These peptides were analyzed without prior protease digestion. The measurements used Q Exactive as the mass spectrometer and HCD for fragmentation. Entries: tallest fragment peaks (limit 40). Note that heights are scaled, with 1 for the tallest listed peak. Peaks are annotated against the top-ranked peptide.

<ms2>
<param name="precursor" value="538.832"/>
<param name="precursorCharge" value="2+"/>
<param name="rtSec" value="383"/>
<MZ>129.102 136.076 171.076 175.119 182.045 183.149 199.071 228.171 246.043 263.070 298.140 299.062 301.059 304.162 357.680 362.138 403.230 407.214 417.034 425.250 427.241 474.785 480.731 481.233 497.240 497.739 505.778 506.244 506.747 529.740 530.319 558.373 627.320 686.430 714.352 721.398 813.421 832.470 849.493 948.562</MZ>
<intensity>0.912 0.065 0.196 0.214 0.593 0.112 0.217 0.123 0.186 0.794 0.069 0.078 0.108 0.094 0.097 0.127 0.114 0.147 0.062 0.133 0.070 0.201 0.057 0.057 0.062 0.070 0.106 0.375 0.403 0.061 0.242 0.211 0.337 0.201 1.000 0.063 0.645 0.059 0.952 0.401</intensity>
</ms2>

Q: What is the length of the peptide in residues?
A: 9 residues.

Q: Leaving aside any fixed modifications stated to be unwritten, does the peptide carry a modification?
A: No, nothing to report.

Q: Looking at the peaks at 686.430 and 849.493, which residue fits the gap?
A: The gap amounts to 163.063; the matching residue is tyrosine (Y) at residue mass 163.063.

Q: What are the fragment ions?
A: 849.49 y7, 129.10 y1-H2O, 948.56 y8, 530.32 prec-NH3++, 558.37 y5, 474.79 y8++, 686.43 y6, 425.25 y7++, 228.17 b2, 136.08 immonium Y, 832.47 y7-NH3

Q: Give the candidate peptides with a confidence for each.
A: {"KVYQGVRVK": "99%"}

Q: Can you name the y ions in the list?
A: y5, y6, y7 and y8.

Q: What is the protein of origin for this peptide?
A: POU class 2 homeobox associating factor 3 (POU2AF3, A8K830), residues 6 to 14.

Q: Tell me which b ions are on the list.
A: b2.

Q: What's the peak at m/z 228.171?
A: Ion b2 is the peak at m/z 228.171: the first 2 residues (KV), charge 1+.